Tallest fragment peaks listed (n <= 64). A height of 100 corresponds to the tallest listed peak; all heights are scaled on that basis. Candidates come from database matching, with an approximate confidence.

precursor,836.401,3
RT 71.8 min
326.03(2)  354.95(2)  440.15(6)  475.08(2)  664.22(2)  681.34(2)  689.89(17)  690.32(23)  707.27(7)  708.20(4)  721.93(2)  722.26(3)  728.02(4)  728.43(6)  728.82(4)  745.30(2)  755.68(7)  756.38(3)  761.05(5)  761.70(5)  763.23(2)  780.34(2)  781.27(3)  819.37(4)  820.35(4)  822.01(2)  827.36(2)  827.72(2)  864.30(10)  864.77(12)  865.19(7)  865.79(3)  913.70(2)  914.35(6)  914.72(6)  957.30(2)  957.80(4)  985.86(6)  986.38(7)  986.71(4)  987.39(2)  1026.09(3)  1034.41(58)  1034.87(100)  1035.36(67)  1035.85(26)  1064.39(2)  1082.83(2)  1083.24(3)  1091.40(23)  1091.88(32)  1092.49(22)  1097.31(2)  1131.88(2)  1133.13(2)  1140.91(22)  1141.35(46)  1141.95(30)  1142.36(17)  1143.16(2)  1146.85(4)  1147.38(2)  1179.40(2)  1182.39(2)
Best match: LIVNPGSVGC[Carbamidomethyl]PAYDDELPYYHK (high, 99%)
Mods: carbamidomethylation on C10
Share of listed intensity explained: 35%
Backbone bonds with an ion: 6 of 21
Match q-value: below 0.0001
Observed mass: 2506.181 Da
Identified fragments: b4 (440.15), y5-17 or y18(3+) (690.32), b9-18 (819.37), y14(2+) (864.77), y17(2+) (985.86), y18(2+) (1034.87), y19(2+) (1091.88), y20(2+) (1141.35), y9 (1179.40)

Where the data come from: The sample originates from Rhizobium cf. leguminosarum. Conditions of this sample: material: whole cell lysate; treatment: sulfoquinovose. The enzyme used for digestion was trypsin. MS/MS on LTQ Orbitrap Elite, fragmentation by CID. MS2 resolution: low (0.5 m/z tolerance).